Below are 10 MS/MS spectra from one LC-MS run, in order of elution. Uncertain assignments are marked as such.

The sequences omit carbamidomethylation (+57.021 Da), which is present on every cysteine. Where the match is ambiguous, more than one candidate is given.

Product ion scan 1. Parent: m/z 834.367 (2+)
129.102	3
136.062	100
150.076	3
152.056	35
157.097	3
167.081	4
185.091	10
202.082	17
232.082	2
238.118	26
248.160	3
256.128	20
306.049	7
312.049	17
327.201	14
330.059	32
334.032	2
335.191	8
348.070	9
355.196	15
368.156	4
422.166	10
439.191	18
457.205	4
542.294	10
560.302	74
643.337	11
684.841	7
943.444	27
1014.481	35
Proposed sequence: SNPSAVAGNET(ph)PGASTK
Estimated probability: 99%
Modifications: phosphorylation on T11 | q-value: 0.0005 | Precursor neutral mass: 1666.719 Da | Order taken from the database: S1-N2, P3-A5, V6-T11, P12-A14, T16-K17
Interpreted peaks: {"129.102": "y1-18", "157.097": "internal PS-28", "167.081": "internal PS-18", "185.091": "internal PS", "202.082": "b2", "238.118": "internal PSA-18", "248.160": "y2", "256.128": "internal PSA", "335.191": "y3", "355.196": "internal PSAV", "368.156": "b4-18", "439.191": "b5-18", "457.205": "b5", "542.294": "y6-18", "560.302": "y6", "643.337": "y7-98", "684.841": "y15-98(2+)", "943.444": "y10-98", "1014.481": "y11-98"}

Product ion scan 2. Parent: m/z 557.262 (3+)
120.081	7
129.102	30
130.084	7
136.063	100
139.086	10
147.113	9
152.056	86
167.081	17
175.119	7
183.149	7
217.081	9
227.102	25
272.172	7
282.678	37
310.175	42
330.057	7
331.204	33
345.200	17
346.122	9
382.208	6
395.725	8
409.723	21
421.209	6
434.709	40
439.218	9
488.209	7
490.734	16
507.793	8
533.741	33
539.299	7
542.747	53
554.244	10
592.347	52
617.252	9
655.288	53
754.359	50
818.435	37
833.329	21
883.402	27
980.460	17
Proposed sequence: S(ph)PSKPLPEVTDEYK
Estimated probability: 98%
Modifications: phosphorylation on S1 | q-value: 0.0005 | Precursor neutral mass: 1668.764 Da | Order taken from the database: S1-L6
Interpreted peaks: {"129.102": "y1-18", "130.084": "y1-17", "147.113": "y1", "167.081": "b2-98", "217.081": "internal TD", "227.102": "internal PE", "310.175": "y2", "345.200": "b7-98(2+)", "346.122": "internal TDE", "382.208": "b4-98", "409.723": "b8-98(2+)", "421.209": "y3-18", "439.218": "y3", "490.734": "y8(2+)", "554.244": "y4", "592.347": "b6-98", "655.288": "y5", "754.359": "y6", "818.435": "b8-98", "883.402": "y7", "980.460": "y8"}

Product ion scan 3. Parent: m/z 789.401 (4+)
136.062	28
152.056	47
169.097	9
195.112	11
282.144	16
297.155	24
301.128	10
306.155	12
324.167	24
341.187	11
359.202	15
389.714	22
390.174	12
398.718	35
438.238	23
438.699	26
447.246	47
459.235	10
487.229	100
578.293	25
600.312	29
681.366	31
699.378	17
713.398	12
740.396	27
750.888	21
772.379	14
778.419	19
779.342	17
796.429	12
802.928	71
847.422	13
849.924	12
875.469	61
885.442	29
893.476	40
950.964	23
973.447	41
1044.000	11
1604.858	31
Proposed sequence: VSHYIINSSGPRPPVPPSPAQPPPGVS(ph)PSR
Estimated probability: 90%
Modifications: phosphorylation on S27 | Precursor neutral mass: 3153.575 Da | Order taken from the database: V1-H3, N7-P11, R12-V15, P16-Q21, P24-S27, P28-R30
Interpreted peaks: {"169.097": "b2-18", "195.112": "internal PP", "282.144": "internal PPS", "297.155": "internal PAQ", "301.128": "internal HY", "306.155": "b3-18", "324.167": "b3", "341.187": "y3-18", "359.202": "y3", "389.714": "y8-98(2+)", "390.174": "y7(2+)", "438.238": "y9-98(2+)", "438.699": "y8(2+)", "459.235": "a4", "487.229": "b4", "578.293": "b11(2+)", "600.312": "b5", "681.366": "y7-98", "713.398": "b6", "778.419": "y8-98", "779.342": "y7", "802.928": "b15(2+)", "875.469": "y9-98", "973.447": "y9", "1604.858": "b15"}

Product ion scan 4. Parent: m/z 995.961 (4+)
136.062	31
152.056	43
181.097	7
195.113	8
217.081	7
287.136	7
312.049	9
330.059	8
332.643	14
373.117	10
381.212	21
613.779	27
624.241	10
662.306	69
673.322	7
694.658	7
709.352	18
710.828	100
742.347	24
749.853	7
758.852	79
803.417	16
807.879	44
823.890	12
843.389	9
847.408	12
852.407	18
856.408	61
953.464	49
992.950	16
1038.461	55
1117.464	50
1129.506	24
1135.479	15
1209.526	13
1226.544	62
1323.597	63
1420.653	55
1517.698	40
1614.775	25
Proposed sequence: SEATAGRS(ph)PPTPTVTLGPDCPPPPPPPPPNNNNNNNSK
Estimated probability: 80%
Next best: SEAT(ph)AGRSPPTPTVTLGPDCPPPPPPPPPNNNNNNNSK, probability 5%
Precursor neutral mass: 3979.815 Da
Interpreted peaks under the best match: {"195.113": "internal PP", "217.081": "b2", "373.117": "internal PDC", "613.779": "y11(2+)", "662.306": "y12(2+)", "673.322": "b7", "710.828": "y13(2+)", "742.347": "b8-98", "803.417": "b17-98(2+)", "807.879": "y15(2+)", "823.890": "b16(2+)", "843.389": "b17-18(2+)", "847.408": "y16-18(2+)", "852.407": "b17(2+)", "856.408": "y16(2+)", "953.464": "y18(2+)", "1038.461": "b20(2+)", "1117.464": "b11-18", "1129.506": "y10", "1135.479": "b11", "1209.526": "y11-17", "1226.544": "y11", "1323.597": "y12", "1420.653": "y13", "1517.698": "y14", "1614.775": "y15"}

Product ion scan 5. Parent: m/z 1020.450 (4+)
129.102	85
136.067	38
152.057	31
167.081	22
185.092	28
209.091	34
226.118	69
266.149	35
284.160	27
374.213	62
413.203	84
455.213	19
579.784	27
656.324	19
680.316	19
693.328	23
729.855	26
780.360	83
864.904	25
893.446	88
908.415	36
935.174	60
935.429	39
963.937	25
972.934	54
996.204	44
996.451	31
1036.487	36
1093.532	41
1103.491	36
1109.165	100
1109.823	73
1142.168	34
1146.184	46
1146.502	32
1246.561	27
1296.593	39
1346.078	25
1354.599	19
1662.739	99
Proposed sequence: DKPSVEPVEEYDYEDLKESSNS(ph)VSNHQLSGFDQAR
Estimated probability: 45%
Next best: DKPSVEPVEEYDYEDLKESS(ph)NSVSNHQLSGFDQAR, probability 40%
Precursor neutral mass: 4077.771 Da
Interpreted peaks under the best match: {"167.081": "internal PS-18", "185.092": "internal PS", "226.118": "b2-18", "266.149": "internal PSV-18", "284.160": "internal PSV", "374.213": "y3", "413.203": "internal PSVE", "455.213": "internal EPVE", "579.784": "y10(2+)", "656.324": "b6", "680.316": "y12(2+)", "693.328": "y6", "729.855": "y13(2+)", "780.360": "y7", "864.904": "y16-98(2+)", "893.446": "y8", "908.415": "y17-98(2+)", "972.934": "y18-98(2+)", "1093.532": "y20-98(2+)", "1346.078": "y23(2+)", "1354.599": "y24-98(2+)"}

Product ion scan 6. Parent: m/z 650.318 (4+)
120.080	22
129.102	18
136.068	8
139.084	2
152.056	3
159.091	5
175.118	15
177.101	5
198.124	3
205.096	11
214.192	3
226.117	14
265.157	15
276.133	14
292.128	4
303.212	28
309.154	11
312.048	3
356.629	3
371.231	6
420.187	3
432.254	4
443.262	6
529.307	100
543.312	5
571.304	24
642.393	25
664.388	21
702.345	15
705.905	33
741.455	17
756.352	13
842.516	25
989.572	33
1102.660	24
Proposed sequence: KIEEAMDGSET(ph)PQLFTVLPEKR
Estimated probability: 90%
Next best: KIEEAMDGS(ph)ETPQLFTVLPEKR, probability 5%
Modifications: phosphorylation on T11 | Precursor neutral mass: 2597.243 Da | Order taken from the database: K1-E3, E4-A5, D7-T11, P12-Q13
Interpreted peaks under the best match: {"120.080": "immonium F", "175.118": "y1", "198.124": "internal PQ-28", "214.192": "a2", "226.117": "internal PQ", "265.157": "y4(2+)", "303.212": "y2", "371.231": "b3", "432.254": "y3", "443.262": "y11(3+)", "529.307": "y4", "543.312": "y9-17(2+)", "571.304": "b5", "642.393": "y5", "664.388": "y11(2+)", "702.345": "b6", "705.905": "y12-98(2+)", "741.455": "y6", "756.352": "b14-98(2+)", "842.516": "y7", "989.572": "y8", "1102.660": "y9"}

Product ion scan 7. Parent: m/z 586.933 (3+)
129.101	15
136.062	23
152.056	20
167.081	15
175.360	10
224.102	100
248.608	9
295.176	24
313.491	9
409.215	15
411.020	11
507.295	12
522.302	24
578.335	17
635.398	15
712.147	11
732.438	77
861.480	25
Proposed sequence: S(ph)PGPSS(ph)PKEPLLFSR
Estimated probability: 95%
Modifications: phosphorylation on S1 and phosphorylation on S6 | Precursor neutral mass: 1757.777 Da | Order taken from the database: S1-K8, P10-L11, F13-R15
Interpreted peaks: {"167.081": "b2-98", "224.102": "b3-98", "409.215": "y3", "522.302": "y4", "732.438": "y6", "861.480": "y7"}

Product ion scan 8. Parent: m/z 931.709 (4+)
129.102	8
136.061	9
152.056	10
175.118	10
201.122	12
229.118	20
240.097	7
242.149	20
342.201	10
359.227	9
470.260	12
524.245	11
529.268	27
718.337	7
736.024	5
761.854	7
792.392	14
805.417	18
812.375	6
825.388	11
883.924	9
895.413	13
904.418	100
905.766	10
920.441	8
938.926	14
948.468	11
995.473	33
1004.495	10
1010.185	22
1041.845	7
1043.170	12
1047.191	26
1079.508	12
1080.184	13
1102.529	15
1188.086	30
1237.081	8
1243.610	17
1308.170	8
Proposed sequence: LDLQQGQNLLQGLSKLS(ph)PSTSGPHSHDYLPQER
Estimated probability: 85%
Modifications: phosphorylation on S17 | Precursor neutral mass: 3722.807 Da | Order taken from the database: L1-D2, Q5-Q11, G12-S17, P18-S19, G22-H26, Y28-L29, P30-E32
Interpreted peaks: {"175.118": "y1", "201.122": "a2", "229.118": "b2", "242.149": "internal LQ", "342.201": "b3", "470.260": "b4", "529.268": "y4", "718.337": "y12(2+)", "761.854": "y13(2+)", "805.417": "y6", "812.375": "y14(2+)", "895.413": "y16-18(2+)", "904.418": "y16(2+)", "920.441": "y7", "938.926": "y17-98(2+)", "995.473": "y18-98(2+)", "1188.086": "y22-98(2+)", "1237.081": "y22(2+)"}

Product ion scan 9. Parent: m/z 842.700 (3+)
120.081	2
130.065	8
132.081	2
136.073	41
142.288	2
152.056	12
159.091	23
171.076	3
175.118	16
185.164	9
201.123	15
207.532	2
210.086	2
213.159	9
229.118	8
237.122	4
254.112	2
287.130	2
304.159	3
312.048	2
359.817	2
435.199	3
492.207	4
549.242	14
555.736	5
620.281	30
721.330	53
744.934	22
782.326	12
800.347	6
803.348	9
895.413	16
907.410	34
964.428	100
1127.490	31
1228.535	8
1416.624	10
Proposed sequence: LVTS(ph)PCCIVTSTYGWTANMER
Estimated probability: 85%
Next best: LVT(ph)SPCCIVTSTYGWTANMER, probability 15%
Modifications: phosphorylation on S4 | Precursor neutral mass: 2525.078 Da | Order taken from the database: L1-V2, T3-V9, T10-S11
Interpreted peaks under the best match: {"159.091": "immonium W", "175.118": "y1", "185.164": "a2", "201.123": "internal VT", "213.159": "b2", "287.130": "y2-17", "304.159": "y2", "435.199": "y3", "549.242": "y4", "555.736": "y9-17(2+)", "620.281": "y5", "721.330": "y6", "800.347": "b7-98", "907.410": "y7", "964.428": "y8", "1127.490": "y9", "1228.535": "y10", "1416.624": "y12"}

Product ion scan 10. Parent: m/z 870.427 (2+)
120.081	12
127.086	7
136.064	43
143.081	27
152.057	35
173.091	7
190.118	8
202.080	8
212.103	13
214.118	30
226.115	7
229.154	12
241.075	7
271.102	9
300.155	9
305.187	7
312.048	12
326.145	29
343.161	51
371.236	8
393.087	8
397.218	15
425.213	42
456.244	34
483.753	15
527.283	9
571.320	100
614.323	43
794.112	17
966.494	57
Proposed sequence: VNELTGGLEET(ph)LKEK
Estimated probability: 65%
Next best: VNELT(ph)GGLEETLKEK, probability 25%
Precursor neutral mass: 1738.839 Da
Interpreted peaks under the best match: {"214.118": "b2", "300.155": "internal GLE", "343.161": "b3", "456.244": "b4", "614.323": "b6"}

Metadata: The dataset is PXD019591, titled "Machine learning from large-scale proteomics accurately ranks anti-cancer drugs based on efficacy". The sample is from Homo sapiens. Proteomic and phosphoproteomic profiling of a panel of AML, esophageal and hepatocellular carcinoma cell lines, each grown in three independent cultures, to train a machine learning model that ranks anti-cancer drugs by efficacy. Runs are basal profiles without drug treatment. Experimental condition: material: cancer cell line. The proteins were cleaved with trypsin. Data acquired on Q Exactive Plus.